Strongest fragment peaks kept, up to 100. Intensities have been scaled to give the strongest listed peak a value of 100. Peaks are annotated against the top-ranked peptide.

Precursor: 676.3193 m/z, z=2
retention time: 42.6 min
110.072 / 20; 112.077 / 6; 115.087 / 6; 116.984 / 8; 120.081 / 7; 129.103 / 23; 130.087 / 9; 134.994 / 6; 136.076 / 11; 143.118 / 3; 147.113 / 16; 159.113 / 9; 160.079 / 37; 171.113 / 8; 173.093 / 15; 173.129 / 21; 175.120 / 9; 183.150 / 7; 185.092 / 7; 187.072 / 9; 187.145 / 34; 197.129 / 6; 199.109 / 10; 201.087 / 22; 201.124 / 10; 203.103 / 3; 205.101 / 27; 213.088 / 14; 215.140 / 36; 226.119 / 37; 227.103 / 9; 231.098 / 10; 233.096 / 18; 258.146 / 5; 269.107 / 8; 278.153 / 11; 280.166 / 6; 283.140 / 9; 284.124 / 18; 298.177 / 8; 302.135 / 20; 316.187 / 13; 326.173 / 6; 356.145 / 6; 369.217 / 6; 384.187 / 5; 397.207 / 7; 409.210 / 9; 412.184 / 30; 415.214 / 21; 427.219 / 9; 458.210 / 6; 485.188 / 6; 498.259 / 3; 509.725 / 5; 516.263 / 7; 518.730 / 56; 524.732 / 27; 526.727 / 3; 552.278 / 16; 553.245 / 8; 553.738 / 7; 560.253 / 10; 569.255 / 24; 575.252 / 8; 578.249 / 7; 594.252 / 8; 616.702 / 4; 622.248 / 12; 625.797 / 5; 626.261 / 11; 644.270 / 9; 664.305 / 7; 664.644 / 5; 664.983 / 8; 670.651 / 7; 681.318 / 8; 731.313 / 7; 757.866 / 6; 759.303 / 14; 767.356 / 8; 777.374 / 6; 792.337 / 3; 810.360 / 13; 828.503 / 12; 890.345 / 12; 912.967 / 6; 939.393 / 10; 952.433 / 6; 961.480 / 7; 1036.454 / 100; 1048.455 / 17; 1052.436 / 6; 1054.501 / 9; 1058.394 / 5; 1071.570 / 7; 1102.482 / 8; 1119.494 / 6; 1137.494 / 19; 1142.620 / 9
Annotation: 147.11 y1 | 278.15 y2 | 415.21 y3 | 552.28 y4 | 681.32 y5 | 810.36 y6 | 939.39 y7 | 1036.45 y8 | 518.73 y8++ | 1137.49 y9 | 569.26 y9++ | 625.80 y10++ | 215.14 b2 | 316.19 b3 | 129.10 y1-H2O | 130.09 y1-NH3 | 509.73 y8-H2O++ | 1119.49 y9-H2O | 560.25 y9-H2O++ | 197.13 b2-H2O | 298.18 b3-H2O | 187.15 a2 | 356.15 int. PEE | 485.19 int. PEEE | 622.25 int. PEEEH | 759.30 int. PEEEHH | 110.07 immonium H
Sequence: TLTPEEEHHMK (prob. 99%)
Theoretical neutral mass: 1350.6238 Da | Mass error: +0.2 ppm | Intensity explained: 41% | Protein match: Rho guanine nucleotide exchange factor 38 (ARHGEF38, Q9NXL2) | Order not fixed by the main ion series: none

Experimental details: The sample originates from Homo sapiens. These are HCD spectra.